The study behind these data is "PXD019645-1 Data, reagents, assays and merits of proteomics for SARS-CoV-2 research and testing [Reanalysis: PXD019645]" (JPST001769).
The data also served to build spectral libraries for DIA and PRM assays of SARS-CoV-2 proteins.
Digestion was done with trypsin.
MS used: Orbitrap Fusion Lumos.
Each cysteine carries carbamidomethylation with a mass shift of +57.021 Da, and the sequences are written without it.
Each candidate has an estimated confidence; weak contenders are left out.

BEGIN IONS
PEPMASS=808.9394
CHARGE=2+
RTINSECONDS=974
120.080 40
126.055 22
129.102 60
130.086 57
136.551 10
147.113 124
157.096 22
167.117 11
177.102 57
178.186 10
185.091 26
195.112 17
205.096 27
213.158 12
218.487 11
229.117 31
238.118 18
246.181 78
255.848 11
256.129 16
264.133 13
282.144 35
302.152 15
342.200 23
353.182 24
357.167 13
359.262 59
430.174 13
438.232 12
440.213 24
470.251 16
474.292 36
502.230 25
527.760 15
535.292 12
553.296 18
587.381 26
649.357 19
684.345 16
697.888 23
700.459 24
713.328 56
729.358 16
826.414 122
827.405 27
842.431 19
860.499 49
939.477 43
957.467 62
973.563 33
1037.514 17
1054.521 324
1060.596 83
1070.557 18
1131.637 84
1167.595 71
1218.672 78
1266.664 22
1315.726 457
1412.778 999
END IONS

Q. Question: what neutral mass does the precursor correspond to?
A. (m/z − 1.00728) × 2 = 1615.864 Da.

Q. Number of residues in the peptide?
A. 15 residues.

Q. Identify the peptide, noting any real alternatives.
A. GFPPSASLCLLDLVK (confidence 99%)

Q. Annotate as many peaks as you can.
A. 120.080 is imm(F); 129.102 is y1-H2O; 130.086 is y1-NH3; 147.113 is y1; 157.096 is int PS-CO; 167.117 is int PP-CO; 177.102 is a2; 185.091 is int PS; 195.112 is int PP; 205.096 is b2; 213.158 is int LV; 229.117 is int LD; 238.118 is int PSA-H2O; 246.181 is y2; 256.129 is int PSA; 264.133 is int PPS-H2O; 282.144 is int PPS; 302.152 is b3; 342.200 is int LLD; 353.182 is int PPSA; 359.262 is y3; 440.213 is int PPSAS; 474.292 is y4; 502.230 is int CLLD; 553.296 is int PPSASL; 587.381 is y5; 649.357 is y12-H2O++; 697.888 is y13-H2O++; 700.459 is y6; 860.499 is y7; 973.563 is y8; 1060.596 is y9; 1131.637 is y10; 1218.672 is y11; 1315.726 is y12; 1412.778 is y13

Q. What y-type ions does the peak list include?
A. y1, y2, y3, y4, y5, y6, y7, y8, y9, y10, y11, y12 and y13.